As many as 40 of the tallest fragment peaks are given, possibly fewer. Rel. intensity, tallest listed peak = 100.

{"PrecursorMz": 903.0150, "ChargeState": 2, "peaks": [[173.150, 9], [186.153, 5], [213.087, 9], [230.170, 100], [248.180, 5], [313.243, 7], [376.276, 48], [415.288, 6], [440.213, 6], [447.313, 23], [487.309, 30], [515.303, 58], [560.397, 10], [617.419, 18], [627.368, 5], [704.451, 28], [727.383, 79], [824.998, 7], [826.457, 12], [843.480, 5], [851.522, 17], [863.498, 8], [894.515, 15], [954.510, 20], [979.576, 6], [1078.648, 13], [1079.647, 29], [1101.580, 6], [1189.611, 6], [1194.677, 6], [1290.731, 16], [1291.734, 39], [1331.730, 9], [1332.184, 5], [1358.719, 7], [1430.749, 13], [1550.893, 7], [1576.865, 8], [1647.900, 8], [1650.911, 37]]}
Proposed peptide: (+229.16)-GK(+100.02)PDVQFSGLAK(+229.16) - good
Formula: C76[13C]8H135N17[15N]2O24
Theoretical neutral mass: 1804.0136 Da
Precursor neutral mass: 1804.015 Da
Peaks accounted for: 213.087 -> internal-PD, 230.170 -> whole tag, 376.276 -> y1, 440.213 -> internal-PDVQ, 447.313 -> y2, 487.309 -> a2, 515.303 -> b2, 560.397 -> y3, 617.419 -> y4, 704.451 -> y5, 727.383 -> b4, 826.457 -> b5, 851.522 -> y6, 954.510 -> b6, 979.576 -> y7, 1078.648 -> y8, 1101.580 -> b7, 1290.731 -> y10, 1358.719 -> b10

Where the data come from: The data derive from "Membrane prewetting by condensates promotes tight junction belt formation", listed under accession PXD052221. The sample derives from Canis lupus familiaris. Sample conditions: strain: MDCK-II. The digestion used trypsin. Run on Orbitrap Fusion Lumos.